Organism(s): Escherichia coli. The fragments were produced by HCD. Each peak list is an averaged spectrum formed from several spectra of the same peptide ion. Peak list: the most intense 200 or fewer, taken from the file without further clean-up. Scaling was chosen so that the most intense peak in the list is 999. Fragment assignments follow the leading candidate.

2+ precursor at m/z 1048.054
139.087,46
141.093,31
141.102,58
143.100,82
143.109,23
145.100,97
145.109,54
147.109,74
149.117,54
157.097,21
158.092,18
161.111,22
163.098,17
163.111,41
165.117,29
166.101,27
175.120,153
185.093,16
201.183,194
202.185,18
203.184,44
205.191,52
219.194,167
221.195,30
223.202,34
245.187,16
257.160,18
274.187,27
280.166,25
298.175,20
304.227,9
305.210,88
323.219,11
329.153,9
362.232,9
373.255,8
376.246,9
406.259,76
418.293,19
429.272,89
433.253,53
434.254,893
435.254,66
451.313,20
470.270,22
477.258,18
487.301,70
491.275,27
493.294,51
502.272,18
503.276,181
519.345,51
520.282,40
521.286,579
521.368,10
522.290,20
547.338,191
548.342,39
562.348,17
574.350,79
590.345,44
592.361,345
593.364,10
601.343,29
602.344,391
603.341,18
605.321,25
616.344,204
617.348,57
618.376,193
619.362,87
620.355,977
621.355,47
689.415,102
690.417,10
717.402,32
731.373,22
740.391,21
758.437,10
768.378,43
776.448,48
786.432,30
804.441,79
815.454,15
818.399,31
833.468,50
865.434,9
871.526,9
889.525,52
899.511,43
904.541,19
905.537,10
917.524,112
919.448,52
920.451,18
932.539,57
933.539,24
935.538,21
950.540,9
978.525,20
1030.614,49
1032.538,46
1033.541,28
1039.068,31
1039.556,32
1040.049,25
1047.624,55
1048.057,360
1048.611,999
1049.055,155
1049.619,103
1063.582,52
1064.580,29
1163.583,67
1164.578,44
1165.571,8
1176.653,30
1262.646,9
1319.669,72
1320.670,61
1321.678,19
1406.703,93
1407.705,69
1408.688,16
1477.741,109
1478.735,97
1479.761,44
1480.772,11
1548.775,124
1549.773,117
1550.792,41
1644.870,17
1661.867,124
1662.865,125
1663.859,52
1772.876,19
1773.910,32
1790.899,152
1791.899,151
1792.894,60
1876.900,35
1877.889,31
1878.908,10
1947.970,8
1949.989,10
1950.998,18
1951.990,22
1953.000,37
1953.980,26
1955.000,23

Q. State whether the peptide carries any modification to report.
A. Yes, as follows: an iTRAQ 8-plex tag on the N-terminus.

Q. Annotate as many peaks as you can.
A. 175.12 -> y1, 274.19 -> y2, 373.26 -> y3, 487.30 -> y4, 616.34 -> y5, 731.37 -> y6, 818.40 -> y7, 919.45 -> y8, 1032.54 -> y9, 1163.58 -> y10, 1262.65 -> y11, 1319.67 -> y12, 1406.70 -> y13, 1477.74 -> y14, 1548.78 -> y15, 1661.87 -> y16, 434.25 -> b1, 547.34 -> b2, 618.38 -> b3, 689.42 -> b4, 776.45 -> b5, 833.47 -> b6, 932.54 -> b7, 1063.58 -> b8, 1176.65 -> b9, 1479.76 -> b12, 158.09 -> y1-NH3, 257.16 -> y2-NH3, 470.27 -> y4-NH3, 758.44 -> b5-H2O, 815.45 -> b6-H2O, 406.26 -> a1, 519.35 -> a2, 904.54 -> a7, 1039.07 -> precursor-H2O^2, 1039.56 -> precursor-NH3^2, 1048.06 -> precursor^2, 305.21 -> cleaved tag, 435.25 -> b1 iso1, 548.34 -> b2 iso1, 617.35 -> y5 iso1, 690.42 -> b4 iso1, 905.54 -> a7 iso1, 920.45 -> y8 iso1, 933.54 -> b7 iso1, 1033.54 -> y9 iso1, 1040.05 -> precursor-NH3^2 iso1, 1064.58 -> b8 iso1, 1164.58 -> y10 iso1, 1165.57 -> y10 iso2, 1320.67 -> y12 iso1, 1321.68 -> y12 iso2, 1407.71 -> y13 iso1, 1408.69 -> y13 iso2, 1478.74 -> y14 iso1, 1480.77 -> b12 iso1, 1549.77 -> y15 iso1, 1550.79 -> y15 iso2, 1662.87 -> y16 iso1, 1663.86 -> y16 iso2

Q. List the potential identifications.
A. (itraq8)-ELAASGVMLTSDENVVR, probability 99%

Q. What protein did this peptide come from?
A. Modulator of FtsH protease HflK (hflK, P0ABC7), residues 142 to 158.

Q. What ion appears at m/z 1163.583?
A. m/z 1163.583 is assigned as y10, that is, the last 10 residues (MLTSDENVVR), charge 1+.

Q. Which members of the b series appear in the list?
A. b1, b2, b3, b4, b5, b6, b7, b8, b9 and b12.

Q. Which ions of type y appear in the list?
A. y1, y2, y3, y4, y5, y6, y7, y8, y9, y10, y11, y12, y13, y14, y15 and y16.